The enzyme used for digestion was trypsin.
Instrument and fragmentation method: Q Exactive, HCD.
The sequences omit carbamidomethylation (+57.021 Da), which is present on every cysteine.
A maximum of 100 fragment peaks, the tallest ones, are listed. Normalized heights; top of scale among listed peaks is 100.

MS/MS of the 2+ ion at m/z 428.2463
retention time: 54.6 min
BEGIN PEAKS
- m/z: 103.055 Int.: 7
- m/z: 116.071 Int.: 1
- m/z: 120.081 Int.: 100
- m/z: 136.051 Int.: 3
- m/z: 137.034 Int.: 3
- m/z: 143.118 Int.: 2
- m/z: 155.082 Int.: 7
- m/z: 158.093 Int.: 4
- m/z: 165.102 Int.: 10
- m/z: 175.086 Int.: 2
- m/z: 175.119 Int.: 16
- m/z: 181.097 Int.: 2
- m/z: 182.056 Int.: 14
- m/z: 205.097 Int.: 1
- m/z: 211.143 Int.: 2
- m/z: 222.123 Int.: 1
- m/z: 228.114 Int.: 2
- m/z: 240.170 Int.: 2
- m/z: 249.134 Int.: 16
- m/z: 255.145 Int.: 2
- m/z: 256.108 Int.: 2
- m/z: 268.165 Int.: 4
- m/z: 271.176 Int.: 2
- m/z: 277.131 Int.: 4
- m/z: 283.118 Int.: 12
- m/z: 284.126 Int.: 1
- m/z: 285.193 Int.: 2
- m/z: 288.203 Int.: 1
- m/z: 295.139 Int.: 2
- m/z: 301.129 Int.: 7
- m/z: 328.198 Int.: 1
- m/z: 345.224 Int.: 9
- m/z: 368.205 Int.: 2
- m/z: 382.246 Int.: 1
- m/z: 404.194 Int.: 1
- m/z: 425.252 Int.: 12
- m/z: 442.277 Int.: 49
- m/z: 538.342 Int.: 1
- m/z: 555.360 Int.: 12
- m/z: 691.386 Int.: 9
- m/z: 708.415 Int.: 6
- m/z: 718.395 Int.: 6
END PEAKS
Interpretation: FH[Oxidation]LPGIR
How sure: 90%
Other possibilities: n/a
PTMs: oxidation on H2
Calculated monoisotopic mass: 854.4763 Da
Precursor mass error: +2.1 ppm
Intensity explained: 74%
Measured neutral mass: 854.478 Da
Identified fragments: 120.081 immonium F, 155.082 internal PG, 158.093 y1-17, 175.119 y1, 211.143 internal LP, 268.165 internal LPG, 271.176 y2-17, 283.118 b2-18, 288.203 y2, 301.129 b2, 328.198 y3-17, 345.224 y3, 425.252 y4-17, 442.277 y4, 555.360 y5, 691.386 y6-17, 708.415 y6